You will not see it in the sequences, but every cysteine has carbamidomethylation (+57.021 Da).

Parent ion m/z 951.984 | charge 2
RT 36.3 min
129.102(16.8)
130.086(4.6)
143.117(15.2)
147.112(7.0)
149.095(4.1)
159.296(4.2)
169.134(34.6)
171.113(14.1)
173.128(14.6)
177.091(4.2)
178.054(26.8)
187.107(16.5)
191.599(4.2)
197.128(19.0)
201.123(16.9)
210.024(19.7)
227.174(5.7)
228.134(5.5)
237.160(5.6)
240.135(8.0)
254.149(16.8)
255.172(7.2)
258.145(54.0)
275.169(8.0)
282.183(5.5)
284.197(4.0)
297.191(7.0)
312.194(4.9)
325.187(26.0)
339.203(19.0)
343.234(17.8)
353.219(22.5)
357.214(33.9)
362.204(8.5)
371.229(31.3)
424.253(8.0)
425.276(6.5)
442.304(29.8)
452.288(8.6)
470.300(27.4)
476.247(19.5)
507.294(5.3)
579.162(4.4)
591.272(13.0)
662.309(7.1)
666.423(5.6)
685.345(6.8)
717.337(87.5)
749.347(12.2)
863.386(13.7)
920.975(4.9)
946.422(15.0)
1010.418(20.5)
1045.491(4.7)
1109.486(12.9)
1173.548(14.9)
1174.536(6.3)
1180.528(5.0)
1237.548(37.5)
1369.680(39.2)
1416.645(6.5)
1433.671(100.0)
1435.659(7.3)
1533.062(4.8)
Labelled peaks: 129.102: y_1-H2O, 130.086: y_1-NH3, 143.117: internal-LG-CO, 147.112: y_1, 169.134: internal-PV-CO, 171.113: internal-LG, 187.107: b_2, 197.128: internal-PV, 201.123: y_2-NH3, 228.134: internal-VGA, 254.149: internal-PVG, 258.145: y_3-NH3, 275.169: y_3, 282.183: b_3-H2O, 284.197: internal-LGL, 325.187: internal-PVGA, 339.203: b_4-H2O, 357.214: b_4, 362.204: y_4, 371.229: internal-SLGL, 424.253: internal-PVGAV, 442.304: a_5, 452.288: b_5-H2O, 470.300: b_5, 476.247: y_5, 591.272: y_6, 662.309: y_7, 666.423: b_7, 717.337: y_15^2, 749.347: y_8, 863.386: y_9, 946.422: y_10-CH4SO, 1010.418: y_10, 1045.491: y_11-CH4SO, 1109.486: y_11, 1173.548: y_13-CH4SO, 1180.528: y_12, 1237.548: y_13, 1369.680: y_15-CH4SO, 1416.645: y_15-NH3, 1433.671: y_15
Peptide matches:
#1 VSLGLPVGAVM[+15.9949]NSADNSGAK	99%
Modified residues: oxidation on M11; Chemical formula: C79H135N23O29S; Matched intensity: 81%; From protein: Large ribosomal subunit protein uL14 (rpl23, Q54G86); Measured neutral mass: 1901.953 Da; Order not shown by the fragments: V1-S2, L3-G4, P6-V7, G18-A19

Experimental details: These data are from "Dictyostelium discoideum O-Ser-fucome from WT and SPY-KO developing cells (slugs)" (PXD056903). The sample derives from Dictyostelium discoideum. O-fucosylated proteins of Dictyostelium discoideum slugs were captured by immunoprecipitation with anti-O-Ser-fucose antibodies. Wild-type AX3 was compared with a spy knockout lacking the O-fucosyltransferase, using three biological replicates with three technical replicates each. Cleaved with trypsin. Run on Q Exactive Plus, fragmented with HCD.